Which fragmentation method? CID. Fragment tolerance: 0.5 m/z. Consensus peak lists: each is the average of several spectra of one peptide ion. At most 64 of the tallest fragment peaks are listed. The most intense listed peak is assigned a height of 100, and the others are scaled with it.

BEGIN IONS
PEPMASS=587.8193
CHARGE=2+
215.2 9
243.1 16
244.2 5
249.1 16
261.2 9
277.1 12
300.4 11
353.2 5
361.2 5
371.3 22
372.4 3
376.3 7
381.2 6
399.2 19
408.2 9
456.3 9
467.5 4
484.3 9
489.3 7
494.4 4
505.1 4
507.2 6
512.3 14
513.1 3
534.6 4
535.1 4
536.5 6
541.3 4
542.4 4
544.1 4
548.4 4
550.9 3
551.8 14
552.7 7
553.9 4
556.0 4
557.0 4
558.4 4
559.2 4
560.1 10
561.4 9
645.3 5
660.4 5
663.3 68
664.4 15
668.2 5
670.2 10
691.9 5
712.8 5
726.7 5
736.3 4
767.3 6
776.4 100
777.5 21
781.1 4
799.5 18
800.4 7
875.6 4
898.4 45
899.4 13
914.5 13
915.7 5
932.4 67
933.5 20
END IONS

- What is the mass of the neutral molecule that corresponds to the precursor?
  Neutral mass: 1173.624 Da; formula: (m/z − 1.00728) × 2.

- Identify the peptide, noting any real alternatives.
    LEGVISSLDNK, firm, 99%

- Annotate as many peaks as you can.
  261.2	y2
376.3	y3
489.3	y4
663.3	y6
776.4	y7
875.6	y8
932.4	y9
243.1	b2
399.2	b4
512.3	b5
799.5	b8
914.5	b9
645.3	y6-H2O
381.2	b4-H2O
215.2	a2
371.3	a4
484.3	a5
664.4	y6 isotope
777.5	y7 isotope
800.4	b8 isotope
933.5	y9 isotope

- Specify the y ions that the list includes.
  y2, y3, y4, y6, y7, y8 and y9.

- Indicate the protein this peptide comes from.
  Small ribosomal subunit protein uS4m (nam9, O60063), residues 71 to 81.

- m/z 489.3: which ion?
  The peak at m/z 489.3 belongs to y4, i.e. the last 4 residues (LDNK), charge 1+.

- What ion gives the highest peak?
  That peak, m/z 776.4, is y7: the last 7 residues (ISSLDNK), charge 1+.